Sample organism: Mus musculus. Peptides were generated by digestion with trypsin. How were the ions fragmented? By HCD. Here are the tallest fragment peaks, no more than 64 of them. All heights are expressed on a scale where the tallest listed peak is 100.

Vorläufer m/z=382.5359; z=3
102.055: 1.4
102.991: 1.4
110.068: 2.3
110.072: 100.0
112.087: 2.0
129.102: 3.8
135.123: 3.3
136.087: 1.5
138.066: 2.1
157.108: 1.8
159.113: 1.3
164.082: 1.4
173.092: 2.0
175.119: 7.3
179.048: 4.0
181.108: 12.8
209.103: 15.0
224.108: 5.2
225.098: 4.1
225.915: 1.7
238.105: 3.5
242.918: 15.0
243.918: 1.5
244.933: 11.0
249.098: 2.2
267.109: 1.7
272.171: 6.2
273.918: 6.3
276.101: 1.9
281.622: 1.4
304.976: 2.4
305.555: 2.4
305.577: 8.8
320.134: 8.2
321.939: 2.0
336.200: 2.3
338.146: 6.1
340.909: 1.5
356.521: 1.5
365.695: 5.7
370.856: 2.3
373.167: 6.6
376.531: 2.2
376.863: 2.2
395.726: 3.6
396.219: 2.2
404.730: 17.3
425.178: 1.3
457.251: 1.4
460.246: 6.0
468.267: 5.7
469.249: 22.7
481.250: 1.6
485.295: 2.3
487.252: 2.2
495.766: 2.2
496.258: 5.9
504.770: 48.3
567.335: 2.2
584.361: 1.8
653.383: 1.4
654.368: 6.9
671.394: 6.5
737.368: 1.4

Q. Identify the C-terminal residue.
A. Arginine [R].

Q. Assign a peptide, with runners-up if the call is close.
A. HAEHSVGRPR, 0.99

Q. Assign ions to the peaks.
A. 102.055 immonium E; 110.072 immonium H; 112.087 immonium R-NH3; 157.108 y1-H2O; 175.119 y1; 181.108 a2; 209.103 b2; 225.098 int(HS); 238.105 b4++; 249.098 int(EH-H2O); 267.109 int(EH); 272.171 y2; 281.622 b5++; 320.134 b3-H2O; 336.200 y6++; 338.146 b3; 376.531 precursor-H2O+++; 376.863 precursor-NH3+++; 395.726 y7-H2O++; 396.219 y7-NH3++; 404.730 y7++; 425.178 int(AEHS); 460.246 y8-H2O++; 468.267 y4-NH3; 469.249 y8++; 485.295 y4; 495.766 y9-H2O++; 496.258 y9-NH3++; 504.770 y9++; 567.335 y5-NH3; 584.361 y5; 653.383 y6-H2O; 654.368 y6-NH3; 671.394 y6

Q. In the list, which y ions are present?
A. y1, y2, y4, y5, y6, y7, y8 and y9.